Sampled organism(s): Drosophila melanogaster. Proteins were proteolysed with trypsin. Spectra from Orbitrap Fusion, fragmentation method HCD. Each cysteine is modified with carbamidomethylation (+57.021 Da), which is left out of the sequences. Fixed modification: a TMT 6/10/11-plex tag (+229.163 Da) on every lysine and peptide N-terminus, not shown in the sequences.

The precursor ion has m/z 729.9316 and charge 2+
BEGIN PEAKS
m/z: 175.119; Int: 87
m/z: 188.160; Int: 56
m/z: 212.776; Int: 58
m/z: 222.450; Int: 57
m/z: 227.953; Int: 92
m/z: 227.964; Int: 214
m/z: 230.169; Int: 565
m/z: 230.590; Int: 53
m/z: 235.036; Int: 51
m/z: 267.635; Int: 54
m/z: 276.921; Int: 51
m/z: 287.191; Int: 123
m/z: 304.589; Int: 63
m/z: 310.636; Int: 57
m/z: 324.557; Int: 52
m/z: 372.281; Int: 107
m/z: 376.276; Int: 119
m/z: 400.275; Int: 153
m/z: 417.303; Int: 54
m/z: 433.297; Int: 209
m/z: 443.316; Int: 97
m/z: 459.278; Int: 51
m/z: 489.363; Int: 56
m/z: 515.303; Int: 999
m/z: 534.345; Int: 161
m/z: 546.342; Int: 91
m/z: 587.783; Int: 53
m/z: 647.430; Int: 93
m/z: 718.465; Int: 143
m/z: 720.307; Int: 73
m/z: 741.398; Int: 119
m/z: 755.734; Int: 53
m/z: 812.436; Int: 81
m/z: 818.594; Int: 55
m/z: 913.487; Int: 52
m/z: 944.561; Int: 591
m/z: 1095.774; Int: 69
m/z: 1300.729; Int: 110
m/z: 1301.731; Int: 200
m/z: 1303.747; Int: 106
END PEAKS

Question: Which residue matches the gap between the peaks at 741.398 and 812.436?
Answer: Taking the difference yields 71.038, in agreement with alanine (A), residue mass 71.037.

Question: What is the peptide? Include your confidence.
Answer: GLDPEALTGK - 0.99

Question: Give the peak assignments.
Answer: 376.28 -> y1, 433.30 -> y2, 534.35 -> y3, 647.43 -> y4, 718.47 -> y5, 944.56 -> y7, 287.19 -> b1, 400.28 -> b2, 515.30 -> b3, 741.40 -> b5, 812.44 -> b6, 372.28 -> a2, 230.17 -> tag ion

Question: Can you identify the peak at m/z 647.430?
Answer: Peak m/z 647.430 -> y4: the last 4 residues (LTGK), charge 1+.